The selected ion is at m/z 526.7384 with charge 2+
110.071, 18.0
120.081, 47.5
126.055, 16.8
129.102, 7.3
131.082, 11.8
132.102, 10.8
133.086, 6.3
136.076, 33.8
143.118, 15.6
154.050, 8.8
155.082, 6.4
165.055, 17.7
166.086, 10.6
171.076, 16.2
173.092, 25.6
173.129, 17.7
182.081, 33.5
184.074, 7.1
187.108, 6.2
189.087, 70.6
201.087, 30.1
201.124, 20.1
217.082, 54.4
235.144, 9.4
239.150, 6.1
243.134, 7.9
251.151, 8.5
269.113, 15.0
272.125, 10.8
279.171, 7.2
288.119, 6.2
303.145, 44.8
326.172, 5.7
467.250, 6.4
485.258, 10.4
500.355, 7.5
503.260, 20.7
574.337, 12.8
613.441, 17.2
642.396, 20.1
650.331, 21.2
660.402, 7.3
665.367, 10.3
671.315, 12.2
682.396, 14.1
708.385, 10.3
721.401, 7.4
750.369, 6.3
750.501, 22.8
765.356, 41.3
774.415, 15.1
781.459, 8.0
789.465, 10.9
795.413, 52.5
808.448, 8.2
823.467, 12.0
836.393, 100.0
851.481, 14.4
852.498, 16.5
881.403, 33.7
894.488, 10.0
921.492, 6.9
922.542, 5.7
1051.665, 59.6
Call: SEADFSIHF (99%)
Modifications: none | Precursor error: +1.1 ppm | Matched intensity: 36% | Cleavages seen: 6 of 8 | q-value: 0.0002 | Measured neutral mass: 1051.462 Da | Residues whose order the peaks leave open: S1-E2, S6-I7
Ions assigned: 110.071 immonium H, 120.081 immonium F, 166.086 y1, 189.087 a2, 217.082 b2, 288.119 b3, 303.145 y2, 503.260 y4, 650.331 y5, 765.356 y6, 836.393 y7
Another precursor seems to contribute: AEAVQKFFL, charge 2, m/z 526.79; its peaks: 132.102 y1, 201.087 b2, 272.125 b3, 279.171 y2, 682.396 y5, 774.415 b7, 781.459 y6, 852.498 y7

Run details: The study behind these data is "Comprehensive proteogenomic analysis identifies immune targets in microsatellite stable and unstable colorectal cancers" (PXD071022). The sample under study is from Homo sapiens. Experimental condition: material: primary tumor tissue (colon); clinical group: colorectal signet ring cell carcinoma; extract: HLA class I peptides (W6/32 immunoprecipitation). Sample preparation did not include digestion with a protease. Instrument of acquisition: Orbitrap Ascend.